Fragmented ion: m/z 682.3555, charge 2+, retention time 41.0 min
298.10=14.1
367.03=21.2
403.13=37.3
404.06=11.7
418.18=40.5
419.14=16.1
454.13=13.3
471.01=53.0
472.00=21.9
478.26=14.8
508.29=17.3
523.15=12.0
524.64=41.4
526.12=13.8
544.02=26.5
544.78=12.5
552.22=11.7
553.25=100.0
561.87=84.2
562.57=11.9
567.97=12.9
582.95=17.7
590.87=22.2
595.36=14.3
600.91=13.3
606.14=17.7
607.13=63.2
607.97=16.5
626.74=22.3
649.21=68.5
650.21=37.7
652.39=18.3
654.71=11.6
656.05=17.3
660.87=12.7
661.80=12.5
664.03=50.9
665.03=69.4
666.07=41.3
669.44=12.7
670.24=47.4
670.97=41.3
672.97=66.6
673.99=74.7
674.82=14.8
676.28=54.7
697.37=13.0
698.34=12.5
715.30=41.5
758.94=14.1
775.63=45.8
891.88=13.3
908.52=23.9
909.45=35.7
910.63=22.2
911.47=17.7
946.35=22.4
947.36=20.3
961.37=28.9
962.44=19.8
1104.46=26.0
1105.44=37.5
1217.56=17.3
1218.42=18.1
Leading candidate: RMDFVPAESAIK
Est. probability: 90%
Chemical formula: C60H98N16O18S
Mass error: -0.1 ppm
Explained intensity: 23%
Backbone bonds with an ion: 5 of 11
Precursor neutral mass: 1362.696 Da
Identified fragments:
298.10=14.1 <unassigned>
367.03=21.2 <unassigned>
403.13=37.3 <b3>
404.06=11.7 <b3 isotope>
418.18=40.5 <y4>
419.14=16.1 <y4 isotope>
454.13=13.3 <unassigned>
471.01=53.0 <unassigned>
472.00=21.9 <unassigned>
478.26=14.8 <unassigned>
508.29=17.3 <unassigned>
523.15=12.0 <unassigned>
524.64=41.4 <unassigned>
526.12=13.8 <unassigned>
544.02=26.5 <unassigned>
544.78=12.5 <unassigned>
552.22=11.7 <unassigned>
553.25=100.0 <unassigned>
561.87=84.2 <unassigned>
562.57=11.9 <unassigned>
567.97=12.9 <unassigned>
582.95=17.7 <unassigned>
590.87=22.2 <unassigned>
595.36=14.3 <unassigned>
600.91=13.3 <unassigned>
606.14=17.7 <unassigned>
607.13=63.2 <unassigned>
607.97=16.5 <unassigned>
626.74=22.3 <unassigned>
649.21=68.5 <b5>
650.21=37.7 <b5 isotope>
652.39=18.3 <unassigned>
654.71=11.6 <unassigned>
656.05=17.3 <unassigned>
660.87=12.7 <unassigned>
661.80=12.5 <unassigned>
664.03=50.9 <unassigned>
665.03=69.4 <unassigned>
666.07=41.3 <unassigned>
669.44=12.7 <unassigned>
670.24=47.4 <unassigned>
670.97=41.3 <unassigned>
672.97=66.6 <prec-H2O^2>
673.99=74.7 <unassigned>
674.82=14.8 <unassigned>
676.28=54.7 <unassigned>
697.37=13.0 <unassigned>
698.34=12.5 <unassigned>
715.30=41.5 <y7>
758.94=14.1 <unassigned>
775.63=45.8 <unassigned>
891.88=13.3 <unassigned>
908.52=23.9 <unassigned>
909.45=35.7 <unassigned>
910.63=22.2 <unassigned>
911.47=17.7 <unassigned>
946.35=22.4 <b8>
947.36=20.3 <unassigned>
961.37=28.9 <y9>
962.44=19.8 <y9 isotope>
1104.46=26.0 <b10>
1105.44=37.5 <unassigned>
1217.56=17.3 <b11>
1218.42=18.1 <unassigned>

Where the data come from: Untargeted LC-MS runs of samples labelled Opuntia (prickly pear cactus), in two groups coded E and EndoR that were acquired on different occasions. Digestion: trypsin. Precursors were fragmented using CID. Expect fragment mass errors of up to 0.5 m/z.